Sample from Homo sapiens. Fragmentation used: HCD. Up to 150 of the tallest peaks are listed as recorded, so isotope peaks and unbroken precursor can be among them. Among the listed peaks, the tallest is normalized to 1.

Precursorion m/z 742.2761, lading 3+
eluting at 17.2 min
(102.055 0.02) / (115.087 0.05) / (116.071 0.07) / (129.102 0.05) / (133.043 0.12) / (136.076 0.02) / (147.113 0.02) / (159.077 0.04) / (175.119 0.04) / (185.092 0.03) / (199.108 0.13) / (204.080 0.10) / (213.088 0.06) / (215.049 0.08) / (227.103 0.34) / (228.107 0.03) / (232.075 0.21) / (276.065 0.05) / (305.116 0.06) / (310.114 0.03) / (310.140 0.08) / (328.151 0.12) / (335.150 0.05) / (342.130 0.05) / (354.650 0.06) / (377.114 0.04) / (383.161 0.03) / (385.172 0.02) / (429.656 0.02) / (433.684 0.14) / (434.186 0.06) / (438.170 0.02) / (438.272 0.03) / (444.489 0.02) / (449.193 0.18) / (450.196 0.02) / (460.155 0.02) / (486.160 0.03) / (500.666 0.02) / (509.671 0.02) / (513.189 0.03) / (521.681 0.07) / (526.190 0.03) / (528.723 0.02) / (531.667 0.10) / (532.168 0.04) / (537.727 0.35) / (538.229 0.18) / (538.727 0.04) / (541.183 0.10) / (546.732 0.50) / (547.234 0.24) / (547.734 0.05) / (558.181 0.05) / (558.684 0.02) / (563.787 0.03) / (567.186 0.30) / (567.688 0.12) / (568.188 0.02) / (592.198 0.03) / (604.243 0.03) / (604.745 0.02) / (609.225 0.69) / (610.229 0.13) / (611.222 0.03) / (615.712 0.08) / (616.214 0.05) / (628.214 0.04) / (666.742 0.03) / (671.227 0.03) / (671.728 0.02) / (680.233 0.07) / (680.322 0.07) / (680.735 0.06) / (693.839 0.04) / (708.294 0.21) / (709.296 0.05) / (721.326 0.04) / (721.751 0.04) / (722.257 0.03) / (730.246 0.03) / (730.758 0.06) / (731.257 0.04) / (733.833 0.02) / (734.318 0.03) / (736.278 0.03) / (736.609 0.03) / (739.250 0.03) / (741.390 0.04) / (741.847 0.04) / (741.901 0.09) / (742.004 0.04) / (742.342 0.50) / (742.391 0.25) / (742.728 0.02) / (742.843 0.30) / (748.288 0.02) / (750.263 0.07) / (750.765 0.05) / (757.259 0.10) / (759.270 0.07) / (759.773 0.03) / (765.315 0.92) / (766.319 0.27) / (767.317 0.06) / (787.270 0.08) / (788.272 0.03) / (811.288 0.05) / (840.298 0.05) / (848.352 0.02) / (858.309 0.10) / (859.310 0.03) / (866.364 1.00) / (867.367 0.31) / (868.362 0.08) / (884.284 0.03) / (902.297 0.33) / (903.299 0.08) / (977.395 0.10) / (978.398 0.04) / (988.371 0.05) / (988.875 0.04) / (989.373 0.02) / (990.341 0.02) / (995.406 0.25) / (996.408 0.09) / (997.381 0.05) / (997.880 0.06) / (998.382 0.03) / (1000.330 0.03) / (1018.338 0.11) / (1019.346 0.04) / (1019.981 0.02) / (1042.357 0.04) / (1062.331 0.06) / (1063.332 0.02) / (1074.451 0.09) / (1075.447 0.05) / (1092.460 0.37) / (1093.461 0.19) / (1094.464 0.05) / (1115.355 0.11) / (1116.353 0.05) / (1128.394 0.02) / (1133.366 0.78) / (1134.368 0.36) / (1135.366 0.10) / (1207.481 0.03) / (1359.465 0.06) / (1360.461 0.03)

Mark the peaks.
102.055 imm(E), 133.043 imm(C(cam)), 159.077 internal TG, 175.119 y1, 185.092 internal DP-CO, 199.108 internal PE-CO, 204.080 a2, 213.088 internal DP, 227.103 internal PE, 228.107 internal PE isotope, 232.075 b2, 276.065 internal C(cam)N(deam), 305.116 y4 2+, 310.114 internal N(deam)GH, 310.140 internal PET-H2O, 328.151 internal PET, 335.150 y2, 342.130 internal DPE, 354.650 y5 2+, 377.114 internal TC(cam)D, 383.161 y6 2+, 385.172 internal PETG, 429.656 b8 2+, 433.684 y7 2+, 434.186 y7 2+ isotope, 449.193 y3, 450.196 y3 isotope, 500.666 b9-H2O 2+, 509.671 b9 2+, 513.189 a5, 537.727 y9-H2O 2+, 538.229 y9-H2O 2+ isotope, 538.727 y9-H2O 2+ 2nd isotope, 541.183 b5, 546.732 y9 2+, 547.234 y9 2+ isotope, 547.734 y9 2+ 2nd isotope, 558.181 b10-H2O 2+, 558.684 b10-H2O 2+ isotope, 567.186 b10 2+, 567.688 b10 2+ isotope, 568.188 b10 2+ 2nd isotope, 592.198 y4-NH3, 604.243 y10 2+, 604.745 y10 2+ isotope, 609.225 y4, 610.229 y4 isotope, 615.712 b11 2+, 616.214 b11 2+ isotope, 628.214 b6, 671.227 b12-H2O 2+, 671.728 b12-H2O 2+ isotope, 680.233 b12 2+, 680.735 b12 2+ isotope, 708.294 y5, 709.296 y5 isotope, 721.751 b13-H2O 2+, 722.257 b13-H2O 2+ isotope, 730.758 b13 2+, 731.257 b13 2+ isotope, 736.278 precursor-H2O 3+, 736.609 precursor-H2O 3+ isotope, 739.250 b7-H2O, 748.288 y6-NH3, 750.263 b14-H2O 2+, 750.765 b14-H2O 2+ isotope, 757.259 b7, 759.270 b14 2+, 759.773 b14 2+ isotope, 765.315 y6, 766.319 y6 isotope, 767.317 y6 2nd isotope, 840.298 b8-H2O, 848.352 y7-H2O, 858.309 b8, 859.310 b8 isotope, 866.364 y7, 867.367 y7 isotope, 977.395 y8-H2O, 978.398 y8-H2O isotope, 988.371 y17-H2O 2+, 988.875 y17-H2O 2+ isotope, 989.373 y17-H2O 2+ 2nd isotope, 990.341 a9, 995.406 y8, 996.408 y8 isotope, 997.381 y17 2+, 997.880 y17 2+ isotope, 998.382 y17 2+ 2nd isotope, 1000.330 b9-H2O, 1018.338 b9, 1019.346 b9 isotope, 1074.451 y9-H2O, 1075.447 y9-H2O isotope, 1092.460 y9, 1093.461 y9 isotope, 1094.464 y9 2nd isotope, 1115.355 b10-H2O, 1116.353 b10-H2O isotope, 1133.366 b10, 1134.368 b10 isotope, 1135.366 b10 2nd isotope, 1207.481 y10, 1359.465 b12, 1360.461 b12 isotope

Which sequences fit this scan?
AC(cam)N(deam)GHSETC(cam)DPETGVC(cam)NC(cam)R
Reliability: high, 99%